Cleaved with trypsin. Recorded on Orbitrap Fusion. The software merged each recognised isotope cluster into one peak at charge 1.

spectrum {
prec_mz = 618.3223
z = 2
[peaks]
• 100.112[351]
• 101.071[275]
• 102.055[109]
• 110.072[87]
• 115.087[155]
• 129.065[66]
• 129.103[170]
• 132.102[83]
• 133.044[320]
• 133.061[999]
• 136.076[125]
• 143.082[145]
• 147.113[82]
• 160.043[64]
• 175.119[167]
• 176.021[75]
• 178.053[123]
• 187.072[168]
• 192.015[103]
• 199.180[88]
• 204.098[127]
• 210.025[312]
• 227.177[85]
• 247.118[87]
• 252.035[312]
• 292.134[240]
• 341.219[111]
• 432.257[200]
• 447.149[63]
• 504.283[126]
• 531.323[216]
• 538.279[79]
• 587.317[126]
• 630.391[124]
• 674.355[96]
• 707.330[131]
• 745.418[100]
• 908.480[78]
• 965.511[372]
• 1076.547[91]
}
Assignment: AAQGYDVVGSIR
P(correct): 99%
Molecular formula: C53H86N16O18
Explained intensity: 31%
Bonds covered: 8 of 11
Order not fixed by the main ion series: G9-I11
Ion assignments:
Q immonium 101.071
a2 115.087
Y immonium 136.076
b2 143.082
y1 175.119
y4 432.257
y5 531.323
y10-H2O++ 538.279
y6 630.391
y7 745.418
y8 908.480
y9 965.511
y10-NH3 1076.547